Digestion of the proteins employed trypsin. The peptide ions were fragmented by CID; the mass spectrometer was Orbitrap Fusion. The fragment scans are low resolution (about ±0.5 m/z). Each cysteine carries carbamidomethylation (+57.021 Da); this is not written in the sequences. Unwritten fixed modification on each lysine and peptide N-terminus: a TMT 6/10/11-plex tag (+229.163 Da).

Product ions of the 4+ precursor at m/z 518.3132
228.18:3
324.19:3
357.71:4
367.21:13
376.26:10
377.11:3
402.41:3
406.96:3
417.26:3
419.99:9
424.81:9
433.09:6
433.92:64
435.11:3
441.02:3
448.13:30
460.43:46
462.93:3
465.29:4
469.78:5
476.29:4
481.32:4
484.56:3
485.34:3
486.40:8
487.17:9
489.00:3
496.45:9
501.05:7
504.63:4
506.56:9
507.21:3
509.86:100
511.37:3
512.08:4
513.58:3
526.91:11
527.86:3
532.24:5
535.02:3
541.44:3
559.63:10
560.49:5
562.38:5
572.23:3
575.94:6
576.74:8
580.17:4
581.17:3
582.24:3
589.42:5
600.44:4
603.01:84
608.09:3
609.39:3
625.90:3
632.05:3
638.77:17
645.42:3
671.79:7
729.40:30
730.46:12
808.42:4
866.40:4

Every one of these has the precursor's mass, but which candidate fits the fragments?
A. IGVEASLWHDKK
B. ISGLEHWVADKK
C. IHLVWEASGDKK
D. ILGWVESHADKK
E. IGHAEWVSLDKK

Option B, ISGLEHWVADKK. Ion matches (b and y): 5 for A, 17 for B, 8 for C, 9 for D and 7 for E.

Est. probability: 99%
Assigned peaks:
m/z 509.86: y5^2
m/z 603.01: y6^2
m/z 433.92: b6^2
m/z 460.43: y4^2
m/z 729.40: b5
m/z 448.13: y7^3
m/z 367.21: y2^2
m/z 730.46: b5 13C
m/z 526.91: b7^2
m/z 376.26: y1
m/z 424.81: y3^2 or b6-18^2
m/z 487.17: b3
m/z 576.74: b8^2 or y11^3
m/z 600.44: b4
m/z 866.40: b6
m/z 377.11: y1 13C